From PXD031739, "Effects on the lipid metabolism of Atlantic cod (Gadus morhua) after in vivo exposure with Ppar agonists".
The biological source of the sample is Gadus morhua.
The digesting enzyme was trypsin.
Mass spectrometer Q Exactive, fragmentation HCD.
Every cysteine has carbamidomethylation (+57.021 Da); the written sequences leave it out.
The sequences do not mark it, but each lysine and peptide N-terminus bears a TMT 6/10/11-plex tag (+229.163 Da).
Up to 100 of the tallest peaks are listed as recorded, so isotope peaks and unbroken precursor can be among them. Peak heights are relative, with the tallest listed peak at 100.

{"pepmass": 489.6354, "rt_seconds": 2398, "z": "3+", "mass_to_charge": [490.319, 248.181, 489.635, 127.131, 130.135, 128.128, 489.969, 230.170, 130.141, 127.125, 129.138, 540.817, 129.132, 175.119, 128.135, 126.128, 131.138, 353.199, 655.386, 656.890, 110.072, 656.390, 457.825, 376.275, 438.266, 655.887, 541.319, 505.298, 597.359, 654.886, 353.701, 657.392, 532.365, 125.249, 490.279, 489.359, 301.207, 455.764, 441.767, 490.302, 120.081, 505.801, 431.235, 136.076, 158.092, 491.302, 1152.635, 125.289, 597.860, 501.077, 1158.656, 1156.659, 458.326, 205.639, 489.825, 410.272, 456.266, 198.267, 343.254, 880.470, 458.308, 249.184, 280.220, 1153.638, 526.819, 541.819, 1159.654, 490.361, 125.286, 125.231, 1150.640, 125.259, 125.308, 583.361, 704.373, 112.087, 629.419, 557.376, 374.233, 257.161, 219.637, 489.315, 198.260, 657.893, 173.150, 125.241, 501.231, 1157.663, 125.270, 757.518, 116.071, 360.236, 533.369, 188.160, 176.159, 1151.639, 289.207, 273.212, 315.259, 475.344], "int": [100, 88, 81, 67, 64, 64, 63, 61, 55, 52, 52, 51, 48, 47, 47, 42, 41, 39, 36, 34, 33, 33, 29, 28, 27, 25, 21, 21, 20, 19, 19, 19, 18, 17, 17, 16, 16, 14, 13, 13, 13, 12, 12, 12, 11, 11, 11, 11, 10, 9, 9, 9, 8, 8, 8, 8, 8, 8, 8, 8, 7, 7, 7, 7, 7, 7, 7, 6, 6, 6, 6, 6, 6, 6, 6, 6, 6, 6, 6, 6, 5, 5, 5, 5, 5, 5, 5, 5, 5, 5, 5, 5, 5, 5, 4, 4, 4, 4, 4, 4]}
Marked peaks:
175.119,y1
458.308,y4
557.376,y5
880.470,y7
374.233,b2^2
455.764,b3^2
505.298,b4^2
540.817,b5^2
597.359,b6^2
158.092,y1-NH3
257.161,y2-NH3
489.635,precursor^3
112.087,Imm-R-NH3
136.076,Imm-Y
230.170,tag ion
126.128,tag reporter
127.125,tag reporter
127.131,tag reporter
128.128,tag reporter
128.135,tag reporter
129.132,tag reporter
129.138,tag reporter
130.135,tag reporter
130.141,tag reporter
131.138,tag reporter
456.266,b3^2+i
489.969,precursor^3+i
490.302,precursor^3+2i
505.801,b4^2+i
541.319,b5^2+i
541.819,b5^2+2i
597.860,b6^2+i
Best match: KCYVALVR
Assignment confidence: 0.99
Calculated monoisotopic mass: 1465.8845 Da
Mass error: -0.1 ppm
Intensity explained: 52%
Bond coverage: 7 of 7
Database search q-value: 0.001
Protein's organism: Gadus morhua